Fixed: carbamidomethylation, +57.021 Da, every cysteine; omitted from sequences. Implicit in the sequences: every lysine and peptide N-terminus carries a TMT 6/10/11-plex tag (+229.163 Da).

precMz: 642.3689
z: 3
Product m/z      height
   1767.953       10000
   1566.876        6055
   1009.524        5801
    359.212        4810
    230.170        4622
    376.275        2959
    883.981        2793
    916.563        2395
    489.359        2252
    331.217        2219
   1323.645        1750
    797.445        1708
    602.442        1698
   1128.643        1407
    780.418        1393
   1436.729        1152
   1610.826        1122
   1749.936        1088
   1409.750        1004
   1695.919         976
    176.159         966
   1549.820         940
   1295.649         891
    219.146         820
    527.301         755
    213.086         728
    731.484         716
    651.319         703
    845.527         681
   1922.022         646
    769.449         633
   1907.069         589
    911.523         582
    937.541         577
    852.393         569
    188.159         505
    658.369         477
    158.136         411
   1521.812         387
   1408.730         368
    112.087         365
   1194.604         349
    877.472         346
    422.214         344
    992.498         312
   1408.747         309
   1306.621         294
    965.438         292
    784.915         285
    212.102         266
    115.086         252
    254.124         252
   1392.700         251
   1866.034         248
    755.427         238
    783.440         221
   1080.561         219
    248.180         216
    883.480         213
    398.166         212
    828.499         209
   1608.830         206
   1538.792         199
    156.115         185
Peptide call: EPANRPDANELLK (high)
Modifications: only the fixed ones | Theoretical neutral mass: 1924.0784 Da | Error: +3.4 ppm | Neutral mass: 1924.085 Da
Assignments:
m/z 1566.88: y12
m/z 1009.52: b7
m/z 359.21: b1
m/z 230.17: tag ion
m/z 376.28: y1
m/z 916.56: y6
m/z 489.36: y2
m/z 331.22: a1
m/z 1323.65: b10
m/z 797.45: b5
m/z 602.44: y3
m/z 1128.64: y8
m/z 780.42: b5-NH3
m/z 1436.73: b11
m/z 1549.82: b12
m/z 1295.65: a10
m/z 527.30: b3
m/z 213.09: int. PD
m/z 731.48: y4
m/z 651.32: int. PANRPD
m/z 845.53: y5
m/z 769.45: a5
m/z 1521.81: a12
m/z 1408.73: a11
m/z 112.09: imm R-NH3
m/z 1194.60: b9
m/z 877.47: b6-NH3
m/z 992.50: b7-NH3
m/z 1306.62: b10-NH3
m/z 1080.56: b8
m/z 398.17: int. PDAN
m/z 828.50: y5-NH3

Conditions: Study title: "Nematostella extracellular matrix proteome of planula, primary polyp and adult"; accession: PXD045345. Sample from Nematostella vectensis. Experimental condition: material: decellularized mesoglea (extracellular matrix). Digestion of the proteins employed trypsin. The instrument used was Q Exactive.